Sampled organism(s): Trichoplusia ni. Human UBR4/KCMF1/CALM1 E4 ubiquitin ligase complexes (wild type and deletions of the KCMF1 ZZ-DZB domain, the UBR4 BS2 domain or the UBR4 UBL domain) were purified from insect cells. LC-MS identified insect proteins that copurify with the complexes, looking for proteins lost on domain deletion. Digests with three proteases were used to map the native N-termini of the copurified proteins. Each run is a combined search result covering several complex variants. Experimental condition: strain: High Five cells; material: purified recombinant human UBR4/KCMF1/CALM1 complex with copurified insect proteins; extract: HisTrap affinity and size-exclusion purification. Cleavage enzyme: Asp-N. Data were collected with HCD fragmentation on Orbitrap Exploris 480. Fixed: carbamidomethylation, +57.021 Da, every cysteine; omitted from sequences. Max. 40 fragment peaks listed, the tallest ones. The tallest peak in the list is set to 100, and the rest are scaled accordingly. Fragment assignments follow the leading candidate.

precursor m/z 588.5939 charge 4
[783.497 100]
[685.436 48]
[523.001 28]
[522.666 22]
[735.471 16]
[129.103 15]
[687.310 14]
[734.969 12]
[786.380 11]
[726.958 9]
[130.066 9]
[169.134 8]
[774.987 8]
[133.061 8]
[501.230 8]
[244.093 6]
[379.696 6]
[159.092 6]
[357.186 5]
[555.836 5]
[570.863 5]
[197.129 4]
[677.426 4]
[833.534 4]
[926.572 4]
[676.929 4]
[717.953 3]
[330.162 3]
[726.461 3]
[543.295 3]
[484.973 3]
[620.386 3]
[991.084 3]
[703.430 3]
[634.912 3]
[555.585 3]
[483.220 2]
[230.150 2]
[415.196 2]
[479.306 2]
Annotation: 159.092 = imm. W | 169.134 = internal-VP-CO | 197.129 = internal-VP | 230.150 = internal-TK | 244.093 = b2 | 415.196 = internal-EWV | 483.220 = b4-H2O | 501.230 = b4 | 522.666 = y14+++ | 523.001 = y14+++ isotope | 543.295 = internal-KEWV | 570.863 = y10++ | 634.912 = y11++ | 676.929 = y12-NH3++ | 677.426 = y12-NH3++ isotope | 685.436 = y12++ | 687.310 = b5 | 703.430 = y18+++ | 726.461 = y13-NH3++ | 734.969 = y13++ | 735.471 = y13++ isotope | 774.987 = y14-NH3++ | 783.497 = y14++ | 786.380 = b6
Interpretation: DQKEWVPVTKLGRLVREGKI
ID confidence: highly likely
Formula: C106H179N31O29 | Monoisotopic mass: 2350.3485 Da | Precursor mass error: -0.9 ppm | Cleavages seen: 8 of 19 | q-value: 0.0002 | Residues the ladder does not order: D1-Q2, K3-E4, L11-I20